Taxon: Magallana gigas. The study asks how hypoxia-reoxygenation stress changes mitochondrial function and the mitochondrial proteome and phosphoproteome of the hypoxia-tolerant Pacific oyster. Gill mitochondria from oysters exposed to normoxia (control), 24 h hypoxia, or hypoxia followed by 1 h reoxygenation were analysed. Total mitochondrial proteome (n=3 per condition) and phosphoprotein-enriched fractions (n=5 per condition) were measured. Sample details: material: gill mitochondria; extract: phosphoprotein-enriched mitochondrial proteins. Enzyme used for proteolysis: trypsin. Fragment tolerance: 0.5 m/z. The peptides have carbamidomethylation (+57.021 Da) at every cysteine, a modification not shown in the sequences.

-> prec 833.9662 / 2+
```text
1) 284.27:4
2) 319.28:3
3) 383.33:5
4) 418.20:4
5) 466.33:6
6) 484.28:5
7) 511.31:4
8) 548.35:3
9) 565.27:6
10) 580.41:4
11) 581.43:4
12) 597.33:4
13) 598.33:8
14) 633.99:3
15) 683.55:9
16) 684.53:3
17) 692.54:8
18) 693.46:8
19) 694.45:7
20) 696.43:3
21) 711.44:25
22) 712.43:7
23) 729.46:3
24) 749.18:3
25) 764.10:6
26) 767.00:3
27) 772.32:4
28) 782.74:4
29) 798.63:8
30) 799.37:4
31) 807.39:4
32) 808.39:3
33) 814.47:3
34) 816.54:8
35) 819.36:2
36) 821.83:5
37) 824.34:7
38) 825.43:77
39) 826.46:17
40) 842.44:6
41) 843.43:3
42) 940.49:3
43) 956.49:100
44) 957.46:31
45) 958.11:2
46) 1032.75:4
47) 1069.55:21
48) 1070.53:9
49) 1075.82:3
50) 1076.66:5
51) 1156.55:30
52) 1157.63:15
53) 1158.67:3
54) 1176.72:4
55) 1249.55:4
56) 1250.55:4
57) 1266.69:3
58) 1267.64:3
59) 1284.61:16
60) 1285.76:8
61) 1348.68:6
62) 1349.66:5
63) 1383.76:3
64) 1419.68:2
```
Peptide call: GIIVQSLMPFYVATK 0.99
Formula: C79H127N17O20S
Monoisotopic mass: 1665.9164 Da
Precursor error: +0.9 ppm
Matched intensity: 77%
Bond coverage: 9 of 14
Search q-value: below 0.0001
Protein: Inactive hydroxysteroid dehydrogenase-like protein 1 (CGI_10001310, K1PEM6)
Protein's organism: Magallana gigas
Peaks accounted for: y8+ = 956.49, y7+ = 825.43, y8+ isotope = 957.46, y10+ = 1156.55, b7+ = 711.44, y9+ = 1069.55, y7+ isotope = 826.46, y11+ = 1284.61, y10+ isotope = 1157.63, y9+ isotope = 1070.53, y12-H2O++ = 683.55, y11+ isotope = 1285.76, y12++ = 692.54, b6+ = 598.33, b7+ isotope = 712.43, b12+ = 1348.68, b8+ = 842.44, b4+ = 383.33, b12+ isotope = 1349.66, b11+ = 1249.55, y7-H2O+ = 807.39, b11+ isotope = 1250.55, b6-H2O+ = 580.41, y4+ = 418.20, b5+ = 511.31, b3+ = 284.27, b8+ isotope = 843.43, y12+ = 1383.76, y11-NH3+ = 1267.64, y3+ = 319.28, y11-H2O+ = 1266.69, a8+ = 814.47, b13+ = 1419.68